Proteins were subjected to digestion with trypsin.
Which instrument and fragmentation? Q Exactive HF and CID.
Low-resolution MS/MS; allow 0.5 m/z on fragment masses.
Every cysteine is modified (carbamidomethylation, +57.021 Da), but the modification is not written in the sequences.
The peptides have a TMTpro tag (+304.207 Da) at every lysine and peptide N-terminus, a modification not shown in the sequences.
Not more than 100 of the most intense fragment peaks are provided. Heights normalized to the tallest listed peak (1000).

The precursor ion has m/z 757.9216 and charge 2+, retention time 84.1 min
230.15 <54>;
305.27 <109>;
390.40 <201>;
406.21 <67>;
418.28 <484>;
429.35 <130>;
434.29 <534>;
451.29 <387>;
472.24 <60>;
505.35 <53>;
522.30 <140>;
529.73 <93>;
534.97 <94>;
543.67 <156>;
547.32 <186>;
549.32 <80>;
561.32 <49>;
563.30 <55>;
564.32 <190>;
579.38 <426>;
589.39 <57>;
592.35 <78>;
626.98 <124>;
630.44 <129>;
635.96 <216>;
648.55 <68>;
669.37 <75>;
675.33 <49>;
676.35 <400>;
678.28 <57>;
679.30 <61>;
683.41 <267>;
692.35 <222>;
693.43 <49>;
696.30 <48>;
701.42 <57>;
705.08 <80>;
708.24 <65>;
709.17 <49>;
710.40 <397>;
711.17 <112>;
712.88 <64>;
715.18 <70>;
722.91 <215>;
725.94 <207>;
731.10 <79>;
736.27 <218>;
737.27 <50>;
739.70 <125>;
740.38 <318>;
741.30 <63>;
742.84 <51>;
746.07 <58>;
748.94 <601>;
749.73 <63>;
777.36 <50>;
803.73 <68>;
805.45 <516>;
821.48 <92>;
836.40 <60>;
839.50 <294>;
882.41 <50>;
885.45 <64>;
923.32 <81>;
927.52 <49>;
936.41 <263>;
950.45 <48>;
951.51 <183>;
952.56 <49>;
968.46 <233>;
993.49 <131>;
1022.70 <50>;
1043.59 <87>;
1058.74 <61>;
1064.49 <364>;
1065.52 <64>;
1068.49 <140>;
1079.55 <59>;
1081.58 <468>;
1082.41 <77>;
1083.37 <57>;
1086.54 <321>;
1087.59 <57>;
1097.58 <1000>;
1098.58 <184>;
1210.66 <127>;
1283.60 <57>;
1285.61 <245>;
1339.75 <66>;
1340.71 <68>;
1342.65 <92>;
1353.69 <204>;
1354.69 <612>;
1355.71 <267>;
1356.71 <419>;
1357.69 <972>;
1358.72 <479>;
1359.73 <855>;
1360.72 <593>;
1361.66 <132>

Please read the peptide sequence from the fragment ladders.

Converting the precursor at m/z 757.9216 (2+) to neutral mass gives 1513.829 Da.

y series, read from the C-terminus, starting from water plus a proton (19.018):
y1 451.29: +432.27 = K(+304.21)
y2 522.30: +71.01 = A
y3 579.38: +57.08 = G
y4 710.40: +131.02 = M
y5 839.50: +129.10 = E
y6 968.46: +128.96 = E
y7 1081.58: +113.12 = L/I
From the final y ion to the whole peptide (MH+): 433.26 = E with the terminal +304.21

We read the b series from the N-terminus, starting from a proton (1.007):
b1 434.29: +433.28 = E with the terminal +304.21
b2 547.32: +113.03 = L/I
b3 676.35: +129.03 = E
b4 805.45: +129.10 = E
b5 936.41: +130.96 = M
b6 993.49: +57.08 = G
b7 1064.49: +71.00 = A
Delta mass, final b ion to full peptide (MH+ minus water): 432.34 = K(+304.21)

Matched to ELEEMGAK, 1513.831 Da calc. Note that the steps do not separate L from I.

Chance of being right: 99%
What each peak is: {"a(1)": 406.21, "b(1)": 434.29, "y(1)": 451.29, "y(2)-NH3": 505.35, "y(2)": 522.30, "b(2)": 547.32, "y(3)-H2O": 561.32, "y(3)": 579.38, "b(3)": 676.35, "y(4)-H2O": 692.35, "y(4)": 710.40, "parent-H2O 2+": 748.94, "b(4)": 805.45, "y(5)-H2O": 821.48, "y(5)": 839.50, "b(5)": 936.41, "y(6)-H2O": 950.45, "y(6)-NH3": 951.51, "y(6)-NH3 M+1": 952.56, "y(6)": 968.46, "b(6)": 993.49, "b(7)": 1064.49, "b(7) M+1": 1065.52, "y(7)": 1081.58, "y(7) M+1": 1082.41}